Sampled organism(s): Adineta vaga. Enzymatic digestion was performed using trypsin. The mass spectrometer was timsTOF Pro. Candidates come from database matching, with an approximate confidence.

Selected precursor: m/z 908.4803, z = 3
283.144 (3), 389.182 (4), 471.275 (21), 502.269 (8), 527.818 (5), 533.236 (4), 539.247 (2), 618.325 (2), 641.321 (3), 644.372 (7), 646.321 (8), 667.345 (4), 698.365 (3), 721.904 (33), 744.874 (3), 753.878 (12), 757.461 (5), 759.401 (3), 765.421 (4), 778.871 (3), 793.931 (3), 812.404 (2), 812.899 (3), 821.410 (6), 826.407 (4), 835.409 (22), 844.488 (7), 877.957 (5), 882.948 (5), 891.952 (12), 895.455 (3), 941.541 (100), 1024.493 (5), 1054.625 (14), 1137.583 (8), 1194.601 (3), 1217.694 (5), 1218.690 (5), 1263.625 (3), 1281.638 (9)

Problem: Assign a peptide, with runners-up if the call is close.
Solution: YFLDKLDEIGSPQYLPSIQDILR
Conf.: 99%
Not ruled out: none in contention

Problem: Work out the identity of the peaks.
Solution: 941.541 is y8 | 721.904 is y12++ | 835.409 is b14++ | 471.275 is y8++ | 1054.625 is y9 | 891.952 is b15++ | 753.878 is b13++ | 1281.638 is b11 | 1137.583 is b9 | 502.269 is internal PQYL | 644.372 is y5 | 844.488 is y7 | 1218.690 is y10 isotope | 1024.493 is b8 | 882.948 is b15-H2O++ | 1217.694 is y10 | 527.818 is y9++ | 757.461 is y6 | 826.407 is b14-H2O++ | 389.182 is internal PQY | 765.421 is y13++ | 667.345 is b5 | 895.455 is b7 | 793.931 is y14++ | 283.144 is a2 | 1194.601 is b10 | 1263.625 is b11-H2O | 641.321 is b11++ | 744.874 is b13-H2O++ | 539.247 is b4